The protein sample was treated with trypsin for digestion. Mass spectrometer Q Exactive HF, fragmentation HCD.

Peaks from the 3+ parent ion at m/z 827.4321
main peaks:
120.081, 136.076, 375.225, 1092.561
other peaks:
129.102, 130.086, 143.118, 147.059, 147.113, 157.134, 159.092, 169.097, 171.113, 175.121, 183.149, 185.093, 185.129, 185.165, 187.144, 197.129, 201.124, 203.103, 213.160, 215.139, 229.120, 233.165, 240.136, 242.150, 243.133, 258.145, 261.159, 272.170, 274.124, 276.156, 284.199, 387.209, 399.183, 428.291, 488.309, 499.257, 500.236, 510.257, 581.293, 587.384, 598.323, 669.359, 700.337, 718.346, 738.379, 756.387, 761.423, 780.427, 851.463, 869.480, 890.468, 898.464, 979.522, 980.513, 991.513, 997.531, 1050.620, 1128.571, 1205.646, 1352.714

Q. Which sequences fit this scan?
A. VALENAASIAGMFLTTEC(pam)VIVEK
P(correct): 90%
Next best: none in contention

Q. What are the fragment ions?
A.
- 120.081: imm(F)
- 129.102: y1-18
- 130.086: y1-17
- 143.118: a2
- 147.113: y1
- 157.134: int(AL-28)
- 171.113: b2
- 185.093: int(TT-18)
- 185.129: int(AL)
- 185.165: int(VI-28)
- 187.144: int(LT-28)
- 197.129: int(LT-18)
- 201.124: int(SI)
- 203.103: int(TT)
- 213.160: int(VI)
- 215.139: int(LT)
- 229.120: int(VE)
- 233.165: int(FL-28)
- 242.150: int(IAG)
- 243.133: int(LE)
- 258.145: y2-18
- 261.159: int(FL)
- 274.124: int(C(pam)V)
- 276.156: y2
- 284.199: b3
- 375.225: y3
- 387.209: int(C(pam)VI)
- 488.309: y4
- 510.257: b5-17
- 581.293: b6-17
- 587.384: y5
- 598.323: b6
- 669.359: b7
- 738.379: b8-18
- 756.387: b8
- 761.423: y6
- 851.463: b9-18
- 869.480: b9
- 890.468: y7
- 979.522: b11-18
- 980.513: b11-17
- 991.513: y8
- 997.531: b11
- 1092.561: y9
- 1128.571: b12
- 1205.646: y10
- 1352.714: y11

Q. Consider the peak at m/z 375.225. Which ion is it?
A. Assignment for m/z 375.225: y3, i.e. the last 3 residues (VEK), charge 1+.

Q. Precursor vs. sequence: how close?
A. Calculation gives m/z 827.4307, hence an error of +1.7 ppm.

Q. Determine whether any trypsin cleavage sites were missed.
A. None.